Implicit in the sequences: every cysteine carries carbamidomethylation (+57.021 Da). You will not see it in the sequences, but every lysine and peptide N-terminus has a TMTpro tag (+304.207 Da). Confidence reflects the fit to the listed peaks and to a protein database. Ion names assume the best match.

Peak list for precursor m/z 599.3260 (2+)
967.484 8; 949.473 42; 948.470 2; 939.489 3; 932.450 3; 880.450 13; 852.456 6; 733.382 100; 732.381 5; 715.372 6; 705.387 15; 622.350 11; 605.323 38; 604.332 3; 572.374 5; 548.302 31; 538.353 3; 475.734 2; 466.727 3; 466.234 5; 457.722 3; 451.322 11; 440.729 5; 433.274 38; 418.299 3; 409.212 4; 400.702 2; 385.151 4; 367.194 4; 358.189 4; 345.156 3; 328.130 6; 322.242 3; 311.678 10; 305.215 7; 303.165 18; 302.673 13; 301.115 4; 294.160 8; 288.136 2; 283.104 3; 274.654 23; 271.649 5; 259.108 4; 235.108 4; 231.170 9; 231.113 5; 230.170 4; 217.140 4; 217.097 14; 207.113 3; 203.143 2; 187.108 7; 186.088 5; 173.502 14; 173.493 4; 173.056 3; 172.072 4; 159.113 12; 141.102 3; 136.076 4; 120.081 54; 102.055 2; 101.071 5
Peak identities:
ion	m/z
imm(Q)	101.071
imm(F)	120.081
int. SV-28	159.113
int. DG	173.056
int. GQ	186.088
int. SV	187.108
int. FS-28	207.113
int. FS-18	217.097
y2	231.170
int. FS	235.108
int. DGQ	301.115
cleaved tag	305.215
b1	433.274
b2	548.302
b3	605.323
a4	705.387
b4-18	715.372
b4	733.382
a5	852.456
b5	880.450
a6	939.489
b6-18	949.473
b6	967.484
Candidates:
1. QDGQFSVL: 99%
Mods: only the fixed ones | Molecular formula: C47[13C]7H85N11[15N]2O17 | Calculated monoisotopic mass: 1196.6362 Da | Precursor error: +1.0 ppm | Cleavages seen: 6 of 7 | Observed mass: 1196.637 Da | Order not fixed by the main ion series: V7-L8

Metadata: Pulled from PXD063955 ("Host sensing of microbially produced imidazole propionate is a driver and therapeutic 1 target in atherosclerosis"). Sampled organism(s): Mus musculus. Proteins were cut into peptides with trypsin. Instrument and fragmentation method: Orbitrap Fusion, HCD.